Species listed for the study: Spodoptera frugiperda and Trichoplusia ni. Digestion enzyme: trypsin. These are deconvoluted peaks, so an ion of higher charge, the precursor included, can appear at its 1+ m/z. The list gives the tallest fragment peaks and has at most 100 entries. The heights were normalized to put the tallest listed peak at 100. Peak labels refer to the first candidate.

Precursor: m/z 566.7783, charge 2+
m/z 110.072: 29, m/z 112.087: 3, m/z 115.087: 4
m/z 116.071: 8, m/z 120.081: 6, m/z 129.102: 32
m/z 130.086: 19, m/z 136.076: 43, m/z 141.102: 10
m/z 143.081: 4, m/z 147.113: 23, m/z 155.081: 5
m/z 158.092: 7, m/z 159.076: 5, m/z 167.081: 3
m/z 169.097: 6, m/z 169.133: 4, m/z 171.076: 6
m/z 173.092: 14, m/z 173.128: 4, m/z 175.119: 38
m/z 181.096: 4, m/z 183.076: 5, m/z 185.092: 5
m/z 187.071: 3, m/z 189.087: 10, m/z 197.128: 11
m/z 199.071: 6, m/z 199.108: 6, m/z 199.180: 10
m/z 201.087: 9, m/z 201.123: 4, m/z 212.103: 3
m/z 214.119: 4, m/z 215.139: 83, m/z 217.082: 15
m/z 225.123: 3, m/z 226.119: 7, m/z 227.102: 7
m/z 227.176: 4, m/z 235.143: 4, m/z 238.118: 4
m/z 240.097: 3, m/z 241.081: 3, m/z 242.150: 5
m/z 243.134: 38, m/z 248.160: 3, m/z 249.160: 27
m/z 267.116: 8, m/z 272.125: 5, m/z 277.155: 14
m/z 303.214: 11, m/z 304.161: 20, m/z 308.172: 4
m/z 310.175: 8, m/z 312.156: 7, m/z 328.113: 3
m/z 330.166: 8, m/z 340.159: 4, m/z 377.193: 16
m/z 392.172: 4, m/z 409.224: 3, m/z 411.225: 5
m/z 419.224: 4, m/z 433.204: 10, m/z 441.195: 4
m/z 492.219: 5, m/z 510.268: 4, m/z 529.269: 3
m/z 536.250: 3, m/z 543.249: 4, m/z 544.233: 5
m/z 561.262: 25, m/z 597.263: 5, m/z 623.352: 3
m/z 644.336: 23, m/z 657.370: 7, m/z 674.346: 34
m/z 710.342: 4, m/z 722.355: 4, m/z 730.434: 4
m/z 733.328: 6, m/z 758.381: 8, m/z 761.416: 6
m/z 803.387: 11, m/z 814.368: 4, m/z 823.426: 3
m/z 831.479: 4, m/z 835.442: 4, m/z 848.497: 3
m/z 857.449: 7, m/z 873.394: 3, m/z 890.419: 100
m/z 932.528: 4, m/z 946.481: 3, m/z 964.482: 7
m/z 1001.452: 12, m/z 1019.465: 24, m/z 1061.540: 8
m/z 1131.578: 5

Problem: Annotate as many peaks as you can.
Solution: 175.12 = y1 +R, 304.16 = y2 +E, 433.20 = y3 +E, 561.26 = y4 +Q, 674.35 = y5 +I, 803.39 = y6 +E, 890.42 = y7 +S, 1019.47 = y8 +E, 243.13 = b2 +LE, 330.17 = b3 +S, 158.09 = y1-17, 543.25 = y4-18, 544.23 = y4-17, 873.39 = y7-17, 1001.45 = y8-18, 225.12 = b2-18, 312.16 = b3-18, 441.20 = b4-18, 215.14 = a2, 189.09 = ES-28 internal, 199.07 = ES-18 internal, 217.08 = ES internal, 242.15 = IQ internal, 112.09 = imm. R-17

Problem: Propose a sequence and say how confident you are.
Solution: LESEIQEER
Conf.: almost certain

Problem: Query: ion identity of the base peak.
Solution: Assignment for m/z 890.419: y7, i.e. the last 7 residues (SEIQEER), charge 1+.

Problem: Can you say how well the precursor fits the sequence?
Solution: Expected m/z 566.7777; deviation +1.1 ppm.

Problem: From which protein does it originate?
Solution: Golgin subfamily A member 4 (LOC118262310, A0A9R0EEZ8, Spodoptera frugiperda), residues 608 to 616 (not unique: other genes encoding it, 2).